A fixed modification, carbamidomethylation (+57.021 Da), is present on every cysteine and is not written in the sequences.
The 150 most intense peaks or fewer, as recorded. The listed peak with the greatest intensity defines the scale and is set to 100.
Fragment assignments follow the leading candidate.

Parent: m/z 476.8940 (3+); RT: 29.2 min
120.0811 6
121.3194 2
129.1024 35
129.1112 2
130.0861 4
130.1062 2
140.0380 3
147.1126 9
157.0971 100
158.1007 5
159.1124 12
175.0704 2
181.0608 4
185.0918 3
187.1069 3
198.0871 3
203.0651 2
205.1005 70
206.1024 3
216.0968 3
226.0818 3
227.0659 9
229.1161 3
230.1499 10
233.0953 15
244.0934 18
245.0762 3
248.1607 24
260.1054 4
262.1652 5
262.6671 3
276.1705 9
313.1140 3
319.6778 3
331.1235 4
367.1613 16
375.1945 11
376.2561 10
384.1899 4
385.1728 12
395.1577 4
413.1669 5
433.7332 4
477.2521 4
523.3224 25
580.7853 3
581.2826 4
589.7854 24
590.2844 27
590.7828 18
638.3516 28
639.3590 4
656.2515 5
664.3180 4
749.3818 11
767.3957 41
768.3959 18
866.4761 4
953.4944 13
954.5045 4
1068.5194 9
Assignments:
147.1126 y1 +K
248.1607 y2 +T
376.2561 y3 +K
523.3224 y4 +F
262.1652 y4²⁺
638.3516 y5 +D
319.6778 y5²⁺
767.3957 y6 +E
433.7332 y7²⁺ +V
953.4944 y8 +S
1068.5194 y9 +D
664.3180 y11²⁺ +MQ
233.0953 b2 +TM
129.1024 y1-H2O
130.0861 y1-NH3
230.1499 y2-H2O
749.3818 y6-H2O
375.1945 y6-H2O²⁺
589.7854 y10-H2O²⁺
590.2844 y10-NH3²⁺
205.1005 a2
159.1124 internal-SV-CO
175.0704 internal-DS-CO
187.1069 internal-SV
203.0651 internal-DS
216.0968 internal-QD-CO
227.0659 internal-ED-H2O
229.1161 internal-VE
244.0934 internal-QD
245.0762 internal-ED
260.1054 internal-MQ
276.1705 internal-FK
313.1140 internal-QDS-H2O
331.1235 internal-QDS
120.0811 F immonium
130.1062 y1-H2O+i
206.1024 a2+i
262.6671 y4²⁺+i
590.7828 y10-NH3²⁺+i
639.3590 y5+i
768.3959 y6+i
954.5045 y8+i
What it could be:
1. TMQDSVEDFKTK 0.99
Modifications: none; Molecular formula: C60H97N15O23S; Calculated mass: 1427.6602 Da; Cleavages seen: 11 of 11; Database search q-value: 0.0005; From protein: Keratin, type II cytoskeletal 4 (KRT4, P19013); Location: 215-226; Protein's organism: Homo sapiens; Measured neutral mass: 1427.660 Da

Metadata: Sample source (organism): Homo sapiens. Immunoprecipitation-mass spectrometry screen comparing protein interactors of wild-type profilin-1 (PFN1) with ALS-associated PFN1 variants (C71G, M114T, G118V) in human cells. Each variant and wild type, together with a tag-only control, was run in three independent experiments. enzyme=trypsin. MS instrument: Q Exactive | fragmentation: HCD.